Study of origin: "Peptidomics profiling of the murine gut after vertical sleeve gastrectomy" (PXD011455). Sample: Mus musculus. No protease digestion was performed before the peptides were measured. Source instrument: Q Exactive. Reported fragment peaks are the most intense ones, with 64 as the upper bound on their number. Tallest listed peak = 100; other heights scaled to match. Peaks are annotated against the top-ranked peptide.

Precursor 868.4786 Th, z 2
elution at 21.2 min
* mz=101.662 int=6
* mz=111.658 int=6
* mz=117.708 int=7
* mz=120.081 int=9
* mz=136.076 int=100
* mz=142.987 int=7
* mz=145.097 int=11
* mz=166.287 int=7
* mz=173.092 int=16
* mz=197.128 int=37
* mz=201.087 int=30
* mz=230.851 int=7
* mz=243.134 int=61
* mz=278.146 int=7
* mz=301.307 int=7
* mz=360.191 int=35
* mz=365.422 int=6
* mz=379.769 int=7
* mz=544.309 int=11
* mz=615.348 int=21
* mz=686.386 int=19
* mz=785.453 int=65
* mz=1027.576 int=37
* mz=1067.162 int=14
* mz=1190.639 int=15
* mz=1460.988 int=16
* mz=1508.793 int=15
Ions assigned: {"544.309": "b5", "615.348": "b6 +A", "686.386": "b7 +A", "785.453": "b8 +V", "1027.576": "b10 +LE", "1190.639": "b11 +Y", "243.134": "y2-H2O", "145.097": "internal TA-CO", "173.092": "internal TA", "197.128": "internal PV", "201.087": "internal AE", "360.191": "internal PVY", "136.076": "Imm-Y"}
Sequence: APVYLAAVLEYLTAEI
Probability correct: 0.90
Error: -1.0 ppm
Cleavages seen: 6 of 15
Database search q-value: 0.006
Order not fixed by the main ion series: A1-L5, L9-E10, L12-I16